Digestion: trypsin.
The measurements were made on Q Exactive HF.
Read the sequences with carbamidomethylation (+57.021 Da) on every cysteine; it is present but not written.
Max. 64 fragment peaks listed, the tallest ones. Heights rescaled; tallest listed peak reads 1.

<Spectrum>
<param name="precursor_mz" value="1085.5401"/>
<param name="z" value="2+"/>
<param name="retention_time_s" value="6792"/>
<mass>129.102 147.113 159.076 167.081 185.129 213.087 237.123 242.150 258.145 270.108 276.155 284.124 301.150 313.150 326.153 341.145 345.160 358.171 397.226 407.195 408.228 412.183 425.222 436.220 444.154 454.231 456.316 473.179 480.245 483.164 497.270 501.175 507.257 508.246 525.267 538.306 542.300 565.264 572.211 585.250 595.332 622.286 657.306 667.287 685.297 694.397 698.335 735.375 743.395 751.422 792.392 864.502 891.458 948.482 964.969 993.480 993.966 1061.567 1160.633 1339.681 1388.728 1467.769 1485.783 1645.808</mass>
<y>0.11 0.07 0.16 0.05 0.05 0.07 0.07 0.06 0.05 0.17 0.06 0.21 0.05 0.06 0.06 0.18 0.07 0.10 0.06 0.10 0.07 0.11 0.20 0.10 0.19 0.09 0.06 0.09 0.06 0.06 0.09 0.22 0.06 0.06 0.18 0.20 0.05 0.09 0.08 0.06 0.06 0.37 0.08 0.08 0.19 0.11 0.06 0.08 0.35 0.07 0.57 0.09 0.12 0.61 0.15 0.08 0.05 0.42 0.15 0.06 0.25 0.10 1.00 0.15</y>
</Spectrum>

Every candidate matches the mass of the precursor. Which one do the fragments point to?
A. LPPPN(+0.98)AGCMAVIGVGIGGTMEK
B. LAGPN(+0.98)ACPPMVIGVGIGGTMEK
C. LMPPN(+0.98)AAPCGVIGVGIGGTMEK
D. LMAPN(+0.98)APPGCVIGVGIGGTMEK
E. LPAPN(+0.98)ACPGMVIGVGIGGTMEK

Answer: B

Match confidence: high, 98%
Matched peaks: 147.113 = y1; 276.155 = y2; 407.195 = y3; 508.246 = y4; 565.264 = y5; 622.286 = y6; 735.375 = y7; 792.392 = y8; 891.458 = y9; 948.482 = y10; 1061.567 = y11; 1160.633 = y12; 1388.728 = y14; 1485.783 = y15; 743.395 = y15++; 1645.808 = y16; 964.969 = y19++; 993.480 = y20++; 185.129 = b2; 242.150 = b3; 454.231 = b5; 525.267 = b6; 685.297 = b7; 129.102 = y1-H2O; 258.145 = y2-H2O; 1467.769 = y15-H2O; 436.220 = b5-H2O; 507.257 = b6-H2O; 667.287 = b7-H2O; 497.270 = a6; 657.306 = a7; 159.076 = internal GT; 213.087 = internal PN(+0.98); 270.108 = internal GPN(+0.98); 284.124 = internal PN(+0.98)A; 326.153 = internal PPM; 341.145 = internal AGPN(+0.98); 425.222 = internal PPMV; 444.154 = internal PN(+0.98)AC; 538.306 = internal PPMVI; 595.332 = internal PPMVIG